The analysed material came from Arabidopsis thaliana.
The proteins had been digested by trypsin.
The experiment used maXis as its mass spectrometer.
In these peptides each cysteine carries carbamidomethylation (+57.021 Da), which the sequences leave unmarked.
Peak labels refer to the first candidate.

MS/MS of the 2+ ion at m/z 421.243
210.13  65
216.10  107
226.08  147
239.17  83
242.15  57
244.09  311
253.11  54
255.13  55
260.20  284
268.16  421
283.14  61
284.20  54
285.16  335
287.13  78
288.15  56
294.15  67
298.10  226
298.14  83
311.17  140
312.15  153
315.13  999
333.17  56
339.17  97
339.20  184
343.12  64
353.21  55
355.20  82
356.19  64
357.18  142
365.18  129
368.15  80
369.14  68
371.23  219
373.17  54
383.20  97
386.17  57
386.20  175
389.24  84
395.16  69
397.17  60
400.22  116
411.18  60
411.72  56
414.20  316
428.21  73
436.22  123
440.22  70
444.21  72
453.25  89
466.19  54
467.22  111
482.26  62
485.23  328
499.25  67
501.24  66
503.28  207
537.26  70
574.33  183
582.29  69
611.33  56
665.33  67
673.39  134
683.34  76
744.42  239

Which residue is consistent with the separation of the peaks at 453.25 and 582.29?
With a residue mass of 129.04, glutamate (E) matches the gap of 129.04.

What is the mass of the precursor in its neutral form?
840.471 Da, where the mass equals 2 times (m/z − 1.00728).

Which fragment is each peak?
| m/z | ion |
|---|---|
| 260.20 | y2 |
| 389.24 | y3 |
| 503.28 | y4 |
| 574.33 | y5 |
| 673.39 | y6 |
| 744.42 | y7 |
| 268.16 | b3 |
| 339.20 | b4 |
| 453.25 | b5 |
| 582.29 | b6 |
| 371.23 | y3-H2O |
| 436.22 | b5-NH3 |
| 242.15 | int(AVA) |
| 285.16 | int(VAN) |
| 315.13 | int(ANE) |
| 339.17 | int(NEI-H2O) |
| 356.19 | int(AVAN) |
| 357.18 | int(NEI) |
| 414.20 | int(VANE) |

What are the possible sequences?
PAVANEIK
Confidence in the match: 99%
Next best: none found

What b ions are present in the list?
b3, b4, b5 and b6.

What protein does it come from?
Coatomer subunit beta-1 (At4g31480, Q9SV21), residues 16 to 23; the same sequence is also encoded elsewhere (other genes: 2).